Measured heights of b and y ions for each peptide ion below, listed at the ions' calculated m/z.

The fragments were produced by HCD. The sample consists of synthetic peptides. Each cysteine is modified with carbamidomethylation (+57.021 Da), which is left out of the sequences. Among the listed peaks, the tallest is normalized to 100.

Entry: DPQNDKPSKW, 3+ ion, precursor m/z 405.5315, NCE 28
(517.28,100) y4|(259.14,48) y4^2|(550.28,39) y9^2|(437.72,34) y7^2|(205.10,32) y1
(333.19,18) y2|(501.75,18) y8^2|(420.22,17) y3|(213.09,16) b2|(455.19,16) b4
(341.15,10) b3|(323.19,9) y5^2|(380.70,9) y6^2|(874.44,6) y7|(570.22,5) b5
(645.37,4) y5|(760.40,3) y6|(505.75,1) b9^2

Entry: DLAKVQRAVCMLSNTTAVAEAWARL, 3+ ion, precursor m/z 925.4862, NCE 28
(816.44,100) y7|(915.50,75) y8|(986.54,58) y9|(693.37,50) b12^2|(844.43,50) b15^2
(1087.59,50) y10|(745.40,42) y6|(793.91,42) b14^2|(930.48,42) b17^2|(616.36,33) y5
(636.83,33) b11^2|(736.89,33) b13^2|(894.96,33) b16^2|(980.01,33) b18^2|(229.12,25) b2
(359.24,17) y3|(545.32,17) y4|(571.31,17) b10^2|(981.58,17) b9|(1124.57,17) y20^2
(1174.10,17) y21^2|(1188.64,17) y11|(1389.71,17) y13|(300.16,8) b3|(491.30,8) b9^2
(1015.53,8) b19^2|(1080.05,8) b20^2|(1115.57,8) b21^2|(1273.67,8) y23^2|(1302.68,8) y12

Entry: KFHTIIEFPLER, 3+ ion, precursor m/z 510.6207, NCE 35
(514.30,100) y4|(257.65,37) y4^2|(661.37,29) y5|(790.41,23) y6|(417.25,19) y3
(627.36,15) b5|(175.12,14) y1|(903.49,11) y7|(435.25,9) b7^2|(869.49,8) b7
(304.16,6) y2|(314.18,6) b5^2|(370.73,6) b6^2|(331.19,5) y5^2|(413.23,5) b3
(740.45,4) b6|(508.78,2) b8^2|(1016.56,2) b8|(276.17,1) b2

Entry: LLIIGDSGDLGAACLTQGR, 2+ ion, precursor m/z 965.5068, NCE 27
(1477.67,100) y15|(227.18,85) b2|(340.26,84) b3|(933.46,84) y9|(795.88,48) y16^2
(805.40,40) y7|(1590.75,35) y16|(1218.59,34) y12|(1305.62,33) y13|(734.36,30) y6
(1046.54,30) y10|(1420.65,26) y14|(461.25,24) y4|(852.42,22) y17^2|(876.44,22) y8
(232.14,18) y2|(360.20,15) y3|(884.47,15) b9|(1161.57,15) y11|(574.33,14) y5
(453.34,11) b4|(739.34,10) y15^2|(997.56,9) b10|(625.39,7) b6|(712.42,7) b7
(175.12,6) y1|(510.36,5) b5|(908.96,5) y18^2|(1125.61,5) b12|(1196.65,5) b13
(1703.84,5) y17|(1054.58,4) b11|(769.45,2) b8

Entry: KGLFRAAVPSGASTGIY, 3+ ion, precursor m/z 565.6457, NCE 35
(182.08,100) y1|(578.34,43) b12^2|(542.82,42) b11^2|(700.89,32) b15^2|(843.52,32) b8
(621.85,15) b13^2|(422.26,8) b8^2|(295.17,7) y2|(672.38,6) b14^2|(1155.66,6) b12
(1400.76,6) b15|(514.31,5) b10^2|(744.45,5) b7|(757.43,5) b16^2|(470.79,4) b9^2
(1084.63,3) b11|(1027.60,2) b10|(337.21,1) b6^2